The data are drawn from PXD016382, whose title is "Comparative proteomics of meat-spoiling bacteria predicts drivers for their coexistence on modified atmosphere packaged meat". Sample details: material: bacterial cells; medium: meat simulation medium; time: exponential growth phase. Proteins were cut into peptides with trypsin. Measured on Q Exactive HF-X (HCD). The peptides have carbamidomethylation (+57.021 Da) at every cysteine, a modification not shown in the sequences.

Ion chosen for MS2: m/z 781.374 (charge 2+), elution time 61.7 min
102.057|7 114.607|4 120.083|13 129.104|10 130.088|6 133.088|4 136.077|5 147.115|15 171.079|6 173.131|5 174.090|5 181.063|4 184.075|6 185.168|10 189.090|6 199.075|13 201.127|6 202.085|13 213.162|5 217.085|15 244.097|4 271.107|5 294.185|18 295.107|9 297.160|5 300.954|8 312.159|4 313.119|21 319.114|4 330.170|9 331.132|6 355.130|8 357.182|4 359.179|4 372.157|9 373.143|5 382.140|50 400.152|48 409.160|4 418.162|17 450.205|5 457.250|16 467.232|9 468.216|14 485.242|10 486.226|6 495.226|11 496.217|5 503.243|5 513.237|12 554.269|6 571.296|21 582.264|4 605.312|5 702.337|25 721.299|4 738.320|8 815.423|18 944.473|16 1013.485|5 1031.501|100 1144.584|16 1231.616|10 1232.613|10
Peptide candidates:
* ESNSISEIMNYFK (prob. 99%)
Elemental formula: C68H104N16O24S
Calculated monoisotopic mass: 1560.7130 Da
Matched intensity: 69%
Bonds covered: 11 of 12
Protein match: MurR/RpiR family transcriptional regulator (BTBSAS_20054, A0A1D2K6E9)
Residues: 79-91
Organism: Brochothrix thermosphacta
Annotated peaks: [(102.057, "a1"), (120.083, "immonium F"), (129.104, "y1-H2O"), (130.088, "y1-NH3"), (136.077, "immonium Y"), (147.115, "y1"), (173.131, "internal SI-CO"), (174.090, "internal SN-CO"), (184.075, "internal SN-H2O"), (189.090, "a2"), (199.075, "b2-H2O"), (201.127, "internal SI"), (202.085, "internal SN"), (217.085, "b2"), (294.185, "y2"), (312.159, "internal ISE-H2O"), (313.119, "b3-H2O"), (330.170, "internal ISE"), (331.132, "b3"), (359.179, "internal IMN"), (400.152, "b4-H2O"), (409.160, "internal MNY"), (418.162, "b4"), (457.250, "y3"), (513.237, "b5-H2O"), (554.269, "y4-NH3"), (571.296, "y4"), (702.337, "y5"), (815.423, "y6"), (944.473, "y7"), (1013.485, "y8-H2O"), (1031.501, "y8"), (1144.584, "y9"), (1231.616, "y10"), (1232.613, "y10 isotope")]